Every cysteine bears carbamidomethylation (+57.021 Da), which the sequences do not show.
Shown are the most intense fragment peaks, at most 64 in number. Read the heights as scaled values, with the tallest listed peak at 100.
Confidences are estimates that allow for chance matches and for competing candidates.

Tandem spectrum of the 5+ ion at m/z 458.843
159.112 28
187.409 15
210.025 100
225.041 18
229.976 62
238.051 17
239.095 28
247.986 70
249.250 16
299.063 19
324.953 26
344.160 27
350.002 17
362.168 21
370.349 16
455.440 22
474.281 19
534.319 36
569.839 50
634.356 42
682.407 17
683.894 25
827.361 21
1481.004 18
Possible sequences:
1. CTPYTLTSVEAGISKLEKHR (prob. 0.90)
Molecular formula: C99H164N28O32S | Explained intensity: 26% | Bond coverage: 5 of 19 | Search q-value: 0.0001 | Measured neutral mass: 2289.179 Da
Assignments: 682.407 (y5) | 534.319 (y9^2+) | 569.839 (y10^2+) | 634.356 (y11^2+) | 683.894 (y12^2+) | 455.440 (p-NH3^5+)

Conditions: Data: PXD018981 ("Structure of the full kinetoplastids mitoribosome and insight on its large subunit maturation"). Species in the dataset: Leishmania tarentolae and Trypanosoma cruzi cruzi. Digestion protease: trypsin. Instrument for these spectra: Q Exactive.